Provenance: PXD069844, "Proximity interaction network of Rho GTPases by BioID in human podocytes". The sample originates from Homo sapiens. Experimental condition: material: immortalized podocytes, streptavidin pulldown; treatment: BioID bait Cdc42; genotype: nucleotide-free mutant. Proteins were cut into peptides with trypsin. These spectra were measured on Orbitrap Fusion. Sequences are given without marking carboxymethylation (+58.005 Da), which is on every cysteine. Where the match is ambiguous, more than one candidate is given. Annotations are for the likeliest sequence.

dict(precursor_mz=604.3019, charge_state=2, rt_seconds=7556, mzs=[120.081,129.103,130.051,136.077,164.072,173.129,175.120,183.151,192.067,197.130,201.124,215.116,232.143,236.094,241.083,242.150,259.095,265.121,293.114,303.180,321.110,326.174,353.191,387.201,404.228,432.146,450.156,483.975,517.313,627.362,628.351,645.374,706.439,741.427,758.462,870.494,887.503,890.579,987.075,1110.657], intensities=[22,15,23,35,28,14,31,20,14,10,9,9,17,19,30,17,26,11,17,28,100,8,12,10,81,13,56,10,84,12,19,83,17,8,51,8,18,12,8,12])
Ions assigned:
| m/z | ion |
|---|---|
| 321.110 | b2 |
| 517.313 | y5 |
| 645.374 | y6 |
| 404.228 | y4 |
| 450.156 | b3 |
| 758.462 | y7 |
| 136.077 | immonium Y |
| 175.120 | y1 |
| 241.083 | internal EE-H2O |
| 303.180 | y3 |
| 164.072 | a1 |
| 259.095 | internal EE |
| 628.351 | y6-NH3 |
| 887.503 | y8 |
| 232.143 | y2 |
| 242.150 | internal LQ |
| 293.114 | a2 |
| 192.067 | b1 |
| 432.146 | b3-H2O |
| 627.362 | y6-H2O |
| 387.201 | y4-NH3 |
| 215.116 | y2-NH3 |
| 741.427 | y7-NH3 |
Ranked matches:
1. (fo)-YEELQITAGR 90%
Chemical formula: C52H82N14O19
Calculated mass: 1206.5881 Da
Error: +1.0 ppm
Share of listed intensity explained: 77%
Cleavages seen: 9 of 9
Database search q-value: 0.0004
Precursor neutral mass: 1206.589 Da
Residues the ladder does not order: none